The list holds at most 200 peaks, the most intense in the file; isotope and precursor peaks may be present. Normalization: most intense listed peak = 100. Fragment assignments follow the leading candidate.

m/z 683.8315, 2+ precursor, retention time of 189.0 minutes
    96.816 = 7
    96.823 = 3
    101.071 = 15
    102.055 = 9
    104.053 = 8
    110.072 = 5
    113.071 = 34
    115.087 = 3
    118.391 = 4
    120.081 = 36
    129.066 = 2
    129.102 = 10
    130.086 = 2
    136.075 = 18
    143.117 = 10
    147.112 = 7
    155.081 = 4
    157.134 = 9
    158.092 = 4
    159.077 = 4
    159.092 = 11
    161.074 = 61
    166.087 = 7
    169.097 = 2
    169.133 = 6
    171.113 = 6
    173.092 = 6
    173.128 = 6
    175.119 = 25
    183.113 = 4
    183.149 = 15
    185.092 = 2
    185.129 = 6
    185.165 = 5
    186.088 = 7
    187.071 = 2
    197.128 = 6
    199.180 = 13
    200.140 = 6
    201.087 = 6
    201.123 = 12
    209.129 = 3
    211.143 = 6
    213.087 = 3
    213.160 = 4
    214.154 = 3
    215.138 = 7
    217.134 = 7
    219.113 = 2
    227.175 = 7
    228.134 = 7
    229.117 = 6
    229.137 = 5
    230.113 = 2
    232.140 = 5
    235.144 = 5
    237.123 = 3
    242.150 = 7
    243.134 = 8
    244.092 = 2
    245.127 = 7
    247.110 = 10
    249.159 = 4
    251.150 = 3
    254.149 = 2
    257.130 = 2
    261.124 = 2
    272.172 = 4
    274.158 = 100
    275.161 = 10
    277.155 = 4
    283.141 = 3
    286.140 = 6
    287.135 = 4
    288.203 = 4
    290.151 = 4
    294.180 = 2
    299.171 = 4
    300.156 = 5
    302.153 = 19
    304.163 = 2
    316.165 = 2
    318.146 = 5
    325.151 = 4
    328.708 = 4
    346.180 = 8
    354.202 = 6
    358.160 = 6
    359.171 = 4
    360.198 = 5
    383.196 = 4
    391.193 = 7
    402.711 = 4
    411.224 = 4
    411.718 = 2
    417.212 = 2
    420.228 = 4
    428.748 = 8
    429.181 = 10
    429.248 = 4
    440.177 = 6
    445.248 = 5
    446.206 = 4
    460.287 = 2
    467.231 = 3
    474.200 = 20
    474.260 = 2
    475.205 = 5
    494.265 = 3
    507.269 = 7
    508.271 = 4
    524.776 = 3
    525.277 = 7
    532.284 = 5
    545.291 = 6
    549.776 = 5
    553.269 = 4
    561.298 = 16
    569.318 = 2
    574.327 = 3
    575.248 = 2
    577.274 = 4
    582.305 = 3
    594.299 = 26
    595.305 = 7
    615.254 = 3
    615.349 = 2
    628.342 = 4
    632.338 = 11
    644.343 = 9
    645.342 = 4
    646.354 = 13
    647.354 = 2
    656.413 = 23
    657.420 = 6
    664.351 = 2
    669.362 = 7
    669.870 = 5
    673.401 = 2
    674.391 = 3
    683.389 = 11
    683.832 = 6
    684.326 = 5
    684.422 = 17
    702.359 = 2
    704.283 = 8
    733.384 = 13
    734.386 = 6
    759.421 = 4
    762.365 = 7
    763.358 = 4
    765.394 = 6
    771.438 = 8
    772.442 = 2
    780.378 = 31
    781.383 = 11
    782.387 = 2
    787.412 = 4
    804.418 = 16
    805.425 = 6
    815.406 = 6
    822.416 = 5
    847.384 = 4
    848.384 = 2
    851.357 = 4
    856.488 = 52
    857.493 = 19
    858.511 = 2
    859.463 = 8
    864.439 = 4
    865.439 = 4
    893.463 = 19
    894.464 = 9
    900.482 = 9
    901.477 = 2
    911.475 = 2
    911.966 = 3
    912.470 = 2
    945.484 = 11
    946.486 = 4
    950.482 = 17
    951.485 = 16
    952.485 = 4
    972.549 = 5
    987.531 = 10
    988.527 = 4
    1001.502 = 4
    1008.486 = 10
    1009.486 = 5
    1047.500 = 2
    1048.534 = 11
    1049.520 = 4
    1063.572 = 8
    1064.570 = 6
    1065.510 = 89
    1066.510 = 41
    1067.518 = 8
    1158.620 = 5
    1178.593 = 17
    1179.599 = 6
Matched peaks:
Q immonium 101.071
M immonium 104.053
F immonium 120.081
int LG-CO 143.117
y1-NH3 158.092
W immonium 159.092
a1 161.074
int LG 171.113
y1 175.119
int QG 186.088
int DL-CO 201.123
int DL 229.117
y2 232.140
a2 274.158
a2 isotope 275.161
int LGD 286.140
b2 302.153
b3 359.171
y3 360.198
a4 446.206
b4 474.200
b4 isotope 475.205
y4 507.269
y4 isotope 508.271
y5-NH3 577.274
y5 594.299
y5 isotope 595.305
precursor^2+ 683.832
y6-H2O 762.365
y6-NH3 763.358
y6 780.378
y6 isotope 781.383
y6 2nd isotope 782.387
y7 893.463
y7 isotope 894.464
y8 1008.486
y8 isotope 1009.486
y9-H2O 1047.500
y9 1065.510
y9 isotope 1066.510
y9 2nd isotope 1067.518
y10 1178.593
y10 isotope 1179.599
Interpretation: [Carbamidomethyl]-MLGDLWSFQGR [likely, 75%]; or M[Carbamidomethyl]LGDLWSFQGR [long shot, 15%]
Same sequence; the site is what is uncertain.

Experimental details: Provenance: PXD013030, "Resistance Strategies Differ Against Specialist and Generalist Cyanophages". Recorded for this sample: organism: Synechococcus; treatment: uninfected. Protein digestion was performed with trypsin. Fragmentation: HCD; instrument: Q Exactive.